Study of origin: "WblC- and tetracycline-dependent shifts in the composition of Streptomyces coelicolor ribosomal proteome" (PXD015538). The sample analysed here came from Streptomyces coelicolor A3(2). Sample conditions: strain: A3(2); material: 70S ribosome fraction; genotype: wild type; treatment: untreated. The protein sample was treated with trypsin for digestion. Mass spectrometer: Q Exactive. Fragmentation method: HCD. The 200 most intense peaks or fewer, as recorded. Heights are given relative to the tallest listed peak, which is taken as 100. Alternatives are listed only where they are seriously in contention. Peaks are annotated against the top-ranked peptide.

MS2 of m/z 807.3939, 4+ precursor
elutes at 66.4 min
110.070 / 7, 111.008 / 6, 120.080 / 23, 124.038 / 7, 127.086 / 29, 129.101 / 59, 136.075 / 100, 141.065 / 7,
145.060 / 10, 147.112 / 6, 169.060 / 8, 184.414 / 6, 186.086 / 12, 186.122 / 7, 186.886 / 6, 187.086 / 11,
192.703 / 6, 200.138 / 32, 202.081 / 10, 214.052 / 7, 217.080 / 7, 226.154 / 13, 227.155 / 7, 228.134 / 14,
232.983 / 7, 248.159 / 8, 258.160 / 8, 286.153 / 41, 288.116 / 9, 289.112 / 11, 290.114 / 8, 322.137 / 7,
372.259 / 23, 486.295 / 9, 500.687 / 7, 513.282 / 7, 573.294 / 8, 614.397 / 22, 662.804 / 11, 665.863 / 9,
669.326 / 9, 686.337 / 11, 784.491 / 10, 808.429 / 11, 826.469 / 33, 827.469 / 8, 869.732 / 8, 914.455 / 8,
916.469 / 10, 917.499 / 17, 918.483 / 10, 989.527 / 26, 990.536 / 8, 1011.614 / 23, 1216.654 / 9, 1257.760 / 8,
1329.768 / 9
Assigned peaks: 147.112 is y1 +K | 372.259 is y3 +PK | 486.295 is y4 +N | 614.397 is y5 +K | 784.491 is y7 +GL | 1011.614 is y9 +NI | 1257.760 is y11 +FV | 289.112 is b3 +SSN | 686.337 is b7 | 129.101 is y1-H2O | 669.326 is b7-NH3 | 288.116 is TDA internal | 322.137 is AYS internal | 120.080 is immonium F | 136.075 is immonium Y
Possible identities:
* SSNIANVYTTDAYSGM(+15.99)YDFVNIGLKNPKK, 90%
Mods: oxidation on M16 | Molecular formula: C143H220N36O47S | Calculated mass: 3225.5652 Da | Backbone bonds with an ion: 9 of 28 | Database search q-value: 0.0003 | Species: Streptomyces coelicolor | Order taken from the database: S1-N3, I4-V7, Y8-D18, F19-V20, N21-I22, G23-L24, P27-K28